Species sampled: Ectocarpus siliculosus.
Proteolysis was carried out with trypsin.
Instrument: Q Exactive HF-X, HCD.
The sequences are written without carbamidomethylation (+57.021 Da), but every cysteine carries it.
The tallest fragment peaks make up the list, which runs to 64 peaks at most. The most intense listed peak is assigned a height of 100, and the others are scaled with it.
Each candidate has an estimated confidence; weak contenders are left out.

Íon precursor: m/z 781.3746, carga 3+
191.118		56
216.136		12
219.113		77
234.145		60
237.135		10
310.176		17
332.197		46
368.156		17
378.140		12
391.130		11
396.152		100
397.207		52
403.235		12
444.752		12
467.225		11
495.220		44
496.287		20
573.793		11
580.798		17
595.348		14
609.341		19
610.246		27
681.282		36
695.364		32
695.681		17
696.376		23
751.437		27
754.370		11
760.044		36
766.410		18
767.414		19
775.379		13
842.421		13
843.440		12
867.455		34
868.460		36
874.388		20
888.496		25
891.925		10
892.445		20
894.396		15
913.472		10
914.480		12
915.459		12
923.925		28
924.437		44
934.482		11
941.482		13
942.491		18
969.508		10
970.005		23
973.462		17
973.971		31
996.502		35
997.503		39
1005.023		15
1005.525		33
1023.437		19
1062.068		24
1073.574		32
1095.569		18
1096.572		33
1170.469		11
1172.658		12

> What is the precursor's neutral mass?
In daltons, 2341.102, from (m/z − 1.00728) × 3.

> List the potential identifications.
[Acetyl]-SEHVDAVNEM[Oxidation]VGQHGVVVYSK
Match confidence: high, 99%

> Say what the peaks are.
y(2)-H2O: 216.136
y(2): 234.145
int HV: 237.135
a(3): 368.156
b(3)-H2O: 378.140
int NEM[Oxidation]: 391.130
b(3): 396.152
y(3): 397.207
y(8)^2: 444.752
a(4): 467.225
b(4): 495.220
y(5): 595.348
b(5): 610.246
b(6): 681.282
y(7): 751.437
parent-CH4SO^3: 760.044
parent-H2O^3: 775.379
b(16)^2: 874.388
y(8): 888.496
b(8): 894.396
y(17)-H2O^2: 915.459
b(17)^2: 923.925
b(18)^2: 973.462
b(18)^2+i: 973.971
b(9): 1023.437
y(10): 1073.574
b(10): 1170.469
y(11): 1172.658
Further peaks fit a co-eluting peptide: AFLAANKDKEGVVETASGLQYK (3+), giving b(2) 219.113, y(2) 310.176, b(3) 332.197, b(4) 403.235, y(7) 766.410, y(8) 867.455, y(9) 996.502, y(10) 1095.569